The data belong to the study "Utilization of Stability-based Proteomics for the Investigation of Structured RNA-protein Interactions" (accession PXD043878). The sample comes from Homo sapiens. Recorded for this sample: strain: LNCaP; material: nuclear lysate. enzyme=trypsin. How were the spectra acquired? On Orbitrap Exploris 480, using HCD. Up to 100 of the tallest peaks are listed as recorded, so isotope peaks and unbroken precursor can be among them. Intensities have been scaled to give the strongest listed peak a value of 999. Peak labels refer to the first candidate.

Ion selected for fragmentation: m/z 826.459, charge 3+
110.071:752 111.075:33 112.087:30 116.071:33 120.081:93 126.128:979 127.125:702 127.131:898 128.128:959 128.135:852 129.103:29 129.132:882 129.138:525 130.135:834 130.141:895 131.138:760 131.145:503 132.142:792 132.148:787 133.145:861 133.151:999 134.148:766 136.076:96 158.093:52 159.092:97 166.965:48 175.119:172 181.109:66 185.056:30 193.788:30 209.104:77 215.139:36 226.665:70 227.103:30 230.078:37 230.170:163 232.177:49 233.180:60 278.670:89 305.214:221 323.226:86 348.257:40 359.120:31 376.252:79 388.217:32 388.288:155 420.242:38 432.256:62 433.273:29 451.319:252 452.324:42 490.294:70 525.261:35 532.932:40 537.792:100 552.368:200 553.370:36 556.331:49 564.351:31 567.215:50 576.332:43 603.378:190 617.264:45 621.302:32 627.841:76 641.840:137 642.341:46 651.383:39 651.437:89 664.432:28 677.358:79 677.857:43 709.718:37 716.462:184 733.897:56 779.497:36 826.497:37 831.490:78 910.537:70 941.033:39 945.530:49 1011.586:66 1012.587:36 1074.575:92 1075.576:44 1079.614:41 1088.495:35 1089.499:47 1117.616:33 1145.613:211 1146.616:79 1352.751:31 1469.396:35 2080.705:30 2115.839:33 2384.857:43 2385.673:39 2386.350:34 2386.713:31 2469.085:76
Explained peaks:
451.319 y1 +K(tmtpro)
552.368 y2 +T
651.437 y3 +V
779.497 y4 +Q
910.537 y5 +M
1011.586 y6 +T
376.252 b1 +(tmtpro)-A
490.294 b2 +N
603.378 b3 +L
716.462 b4 +L
831.490 b5 +N(deam)
945.530 b6 +N
1074.575 b7 +E
1145.613 b8 +A
641.840 b9^2 +H
677.358 b10^2 +A
733.897 b11^2 +I
348.257 a1
1117.616 a8
181.109 int. AH-CO
209.104 int. AH
215.139 int. IT
230.078 int. N(deam)N
359.120 int. N(deam)NE
110.071 immonium H
305.214 intact tag
126.128 reporter
127.125 reporter
127.131 reporter
128.128 reporter
128.135 reporter
129.132 reporter
129.138 reporter
130.135 reporter
130.141 reporter
131.138 reporter
131.145 reporter
132.142 reporter
132.148 reporter
133.145 reporter
133.151 reporter
134.148 reporter
111.075 immonium H 13C
452.324 y1 13C
553.370 y2 13C
642.341 b9^2 13C
677.857 b10^2 13C
1012.587 y6 13C
1075.576 b7 13C
1146.616 b8 13C
Potential peptides: {"(tmtpro)-ANLLN(deam)NEAHAITMQVTK(tmtpro)": 0.98}
Mods: a TMTpro tag on the N-terminus, deamidation on N5 and a TMTpro tag on K17; Elemental formula: C95[13C]14H183N25[15N]4O33S; Calculated monoisotopic mass: 2476.3605 Da; Intensity explained: 86%; Cleavages seen: 16 of 16; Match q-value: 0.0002; Source protein: ATP-dependent DNA helicase Q1 (RECQL, P46063); Protein positions: 576-592; Taxon: Homo sapiens; Observed mass: 2476.355 Da; Order not shown by the fragments: none